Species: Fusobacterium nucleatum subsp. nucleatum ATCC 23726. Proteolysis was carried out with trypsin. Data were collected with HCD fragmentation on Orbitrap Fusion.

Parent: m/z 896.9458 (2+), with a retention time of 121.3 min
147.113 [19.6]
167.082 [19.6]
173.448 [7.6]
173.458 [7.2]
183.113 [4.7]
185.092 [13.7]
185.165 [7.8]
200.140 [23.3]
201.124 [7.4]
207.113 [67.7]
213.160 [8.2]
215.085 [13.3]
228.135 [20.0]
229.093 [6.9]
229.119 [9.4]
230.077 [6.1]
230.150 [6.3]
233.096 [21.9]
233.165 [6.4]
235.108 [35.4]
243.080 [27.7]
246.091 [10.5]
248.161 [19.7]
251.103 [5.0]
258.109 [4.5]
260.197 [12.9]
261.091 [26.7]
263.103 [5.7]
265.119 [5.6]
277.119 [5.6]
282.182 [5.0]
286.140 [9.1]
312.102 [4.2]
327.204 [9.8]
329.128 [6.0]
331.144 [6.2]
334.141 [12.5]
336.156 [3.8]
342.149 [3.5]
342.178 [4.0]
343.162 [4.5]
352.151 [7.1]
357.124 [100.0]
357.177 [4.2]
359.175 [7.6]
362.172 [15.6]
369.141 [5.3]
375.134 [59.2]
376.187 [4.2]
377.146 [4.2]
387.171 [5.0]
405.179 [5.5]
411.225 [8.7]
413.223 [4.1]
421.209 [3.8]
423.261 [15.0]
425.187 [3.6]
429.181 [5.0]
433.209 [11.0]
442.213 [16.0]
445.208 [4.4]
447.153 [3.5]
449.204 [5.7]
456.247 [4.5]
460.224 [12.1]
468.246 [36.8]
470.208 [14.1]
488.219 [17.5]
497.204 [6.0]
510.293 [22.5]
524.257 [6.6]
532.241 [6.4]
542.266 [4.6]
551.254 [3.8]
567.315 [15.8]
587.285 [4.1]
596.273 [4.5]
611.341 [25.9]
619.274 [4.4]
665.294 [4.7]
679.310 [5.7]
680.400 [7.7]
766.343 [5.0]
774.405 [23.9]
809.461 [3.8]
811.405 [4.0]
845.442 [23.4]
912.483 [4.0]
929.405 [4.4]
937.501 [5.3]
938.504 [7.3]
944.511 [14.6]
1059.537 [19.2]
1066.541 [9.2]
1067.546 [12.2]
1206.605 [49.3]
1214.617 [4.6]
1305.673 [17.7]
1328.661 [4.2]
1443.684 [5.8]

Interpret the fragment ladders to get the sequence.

The precursor ion (m/z 896.9458, charge 2+) has a neutral mass of 1791.877 Da.

y ions: C-terminus first, starting mass water plus a proton (19.018):
y1 147.113: +128.095 = K
y2 260.197: +113.084 = L/I
y3 423.261: +163.064 = Y
y4 510.293: +87.032 = S
y5 611.341: +101.048 = T
y6 774.405: +163.064 = Y
y7 845.442: +71.037 = A
y8 944.511: +99.069 = V
y9 1059.537: +115.026 = D
y10 1206.605: +147.068 = F
y11 1305.673: +99.068 = V
The gap from the last y ion to the whole peptide (MH+) is 487.21, which corresponds to an unresolved gap

b ions, from the N-terminus, starting at a proton (1.007):
b2 261.091: +260.084 = a gap consistent with E + M
b3 375.134: +114.043 = N
b4 488.219: +113.085 = L/I
b5 587.285: +99.066 = V

Combined: [gap 260.084]NLVFDVAYTSYLK. These steps give only the mass of each gap. I and L are not distinguished.

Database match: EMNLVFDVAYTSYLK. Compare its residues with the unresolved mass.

EM weighs 260.083, for the gap of 260.084.
Peptide mass: 1791.875 Da (calculated).

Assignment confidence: firm
Interpreted peaks: y1 147.11, internal-LV-CO 185.17, internal-NL-CO 200.14, internal-AY-CO 207.11, internal-LV 213.16, internal-NL 228.14, a2 233.10, internal-AY 235.11, b2-H2O 243.08, internal-MN 246.09, internal-SY 251.10, y2 260.20, b2 261.09, internal-FD 263.10, internal-YT 265.12, internal-DVA 286.14, internal-NLV 327.20, internal-YTS-H2O 334.14, internal-AYT 336.16, internal-YTS 352.15, b3-H2O 357.12, internal-MNL 359.18, internal-VFD 362.17, b3 375.13, y3 423.26, internal-FDVA 433.21, internal-DVAY 449.20, a4 460.22, b4-H2O 470.21, b4 488.22, y4 510.29, b5 587.29, y5 611.34, y6 774.41, y7 845.44, y8 944.51, y9 1059.54, y10 1206.61, y11 1305.67